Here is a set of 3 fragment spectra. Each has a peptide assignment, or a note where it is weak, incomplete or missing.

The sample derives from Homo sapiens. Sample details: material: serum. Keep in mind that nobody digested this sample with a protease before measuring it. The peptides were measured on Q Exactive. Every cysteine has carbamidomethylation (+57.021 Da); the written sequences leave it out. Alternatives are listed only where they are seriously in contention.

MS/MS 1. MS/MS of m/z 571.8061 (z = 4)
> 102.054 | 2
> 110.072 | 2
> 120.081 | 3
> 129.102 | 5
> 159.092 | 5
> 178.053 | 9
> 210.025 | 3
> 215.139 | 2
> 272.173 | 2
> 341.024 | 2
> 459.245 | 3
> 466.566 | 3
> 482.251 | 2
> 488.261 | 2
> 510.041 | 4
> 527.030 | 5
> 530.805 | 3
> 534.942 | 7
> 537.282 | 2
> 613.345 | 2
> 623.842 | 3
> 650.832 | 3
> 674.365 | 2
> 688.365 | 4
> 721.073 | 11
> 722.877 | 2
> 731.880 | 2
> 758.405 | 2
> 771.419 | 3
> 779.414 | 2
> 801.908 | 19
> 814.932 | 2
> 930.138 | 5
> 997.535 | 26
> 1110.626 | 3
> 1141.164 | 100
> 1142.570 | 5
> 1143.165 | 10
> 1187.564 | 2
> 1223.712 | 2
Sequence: LEEKGPMFELLPGESNKIPR
Estimated probability: 60%
Peak labels: 102.054 immonium E | 120.081 immonium F | 215.139 a2 | 272.173 y2 | 482.251 b4-H2O | 997.535 y9 | 1110.626 y10 | 1223.712 y11

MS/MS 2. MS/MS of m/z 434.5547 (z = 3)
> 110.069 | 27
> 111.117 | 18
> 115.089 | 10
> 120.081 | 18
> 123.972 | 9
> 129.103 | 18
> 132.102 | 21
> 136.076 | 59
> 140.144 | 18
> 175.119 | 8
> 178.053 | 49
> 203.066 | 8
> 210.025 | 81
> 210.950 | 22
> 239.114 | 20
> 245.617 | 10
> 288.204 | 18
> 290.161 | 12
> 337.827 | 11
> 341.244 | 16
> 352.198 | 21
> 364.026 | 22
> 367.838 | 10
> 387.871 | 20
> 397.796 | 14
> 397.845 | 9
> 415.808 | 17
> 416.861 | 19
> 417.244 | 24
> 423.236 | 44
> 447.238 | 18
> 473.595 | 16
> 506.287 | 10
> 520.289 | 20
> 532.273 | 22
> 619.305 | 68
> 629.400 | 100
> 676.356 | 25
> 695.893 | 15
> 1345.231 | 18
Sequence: THLAPYSDELR
Estimated probability: 99%
Modifications: none | Elemental formula: C57H88N16O19 | Explained intensity: 34%
Peak labels: 110.069 immonium H | 136.076 immonium Y | 175.119 y1 | 239.114 b2 | 288.204 y2 | 352.198 b3 | 417.244 y3 | 423.236 b4 | 520.289 b5 | 532.273 y4 | 619.305 y5

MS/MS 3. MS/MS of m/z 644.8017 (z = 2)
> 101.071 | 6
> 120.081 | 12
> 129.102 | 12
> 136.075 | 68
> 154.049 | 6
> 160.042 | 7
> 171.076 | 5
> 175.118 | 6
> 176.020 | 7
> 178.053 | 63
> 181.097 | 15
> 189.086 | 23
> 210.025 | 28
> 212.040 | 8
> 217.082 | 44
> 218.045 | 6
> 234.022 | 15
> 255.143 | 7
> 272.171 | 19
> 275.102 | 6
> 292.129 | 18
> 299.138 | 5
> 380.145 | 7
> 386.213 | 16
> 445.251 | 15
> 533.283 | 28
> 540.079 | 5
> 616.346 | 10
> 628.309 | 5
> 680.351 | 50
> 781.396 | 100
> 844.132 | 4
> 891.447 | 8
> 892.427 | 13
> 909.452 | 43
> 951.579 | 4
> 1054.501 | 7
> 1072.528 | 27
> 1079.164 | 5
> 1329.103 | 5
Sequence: SEYQTFFNPR
Estimated probability: 99%
Modifications: none | Elemental formula: C59H81N15O18 | Explained intensity: 68%
Peak labels: 101.071 immonium Q | 120.081 immonium F | 136.075 immonium Y | 175.118 y1 | 189.086 a2 | 217.082 b2 | 255.143 y2-NH3 | 272.171 y2 | 292.129 internal YQ | 380.145 b3 | 386.213 y3 | 533.283 y4 | 680.351 y5 | 781.396 y6 | 891.447 y7-H2O | 892.427 y7-NH3 | 909.452 y7 | 1054.501 y8-H2O | 1072.528 y8